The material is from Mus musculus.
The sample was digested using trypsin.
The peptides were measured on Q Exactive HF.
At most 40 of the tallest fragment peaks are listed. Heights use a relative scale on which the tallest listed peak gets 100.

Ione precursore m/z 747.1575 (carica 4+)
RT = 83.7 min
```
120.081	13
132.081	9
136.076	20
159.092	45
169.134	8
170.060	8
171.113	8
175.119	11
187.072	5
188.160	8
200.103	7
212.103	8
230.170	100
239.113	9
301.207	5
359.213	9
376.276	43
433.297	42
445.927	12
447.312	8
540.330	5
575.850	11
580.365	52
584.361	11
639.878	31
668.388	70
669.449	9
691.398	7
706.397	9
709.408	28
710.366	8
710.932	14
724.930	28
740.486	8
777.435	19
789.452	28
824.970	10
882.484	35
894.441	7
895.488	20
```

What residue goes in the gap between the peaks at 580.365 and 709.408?
Delta = 129.043; match: glutamate (E) (residue mass 129.043).

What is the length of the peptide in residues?
A total of 24 residues.

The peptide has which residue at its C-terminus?
Lysine, K.

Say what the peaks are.
- 376.276: y1
- 433.297: y2
- 580.365: y3
- 709.408: y4
- 895.488: y5
- 301.207: b1
- 540.330: b9²⁺
- 575.850: b10²⁺
- 639.878: b11²⁺
- 668.388: b12²⁺
- 724.930: b13²⁺
- 789.452: b14²⁺
- 824.970: b15²⁺
- 882.484: b16²⁺
- 691.398: y4-H2O
- 171.113: LG internal
- 187.072: AD internal
- 200.103: AQ internal
- 120.081: immonium F
- 159.092: immonium W
- 230.170: intact tag

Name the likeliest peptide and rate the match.
#1 (tmt)-AVGRPAQLGAQGLEADAQQWEFGK(tmt) - 99%

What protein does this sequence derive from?
182 kDa tankyrase-1-binding protein (Tnks1bp1, P58871), residues 819 to 842.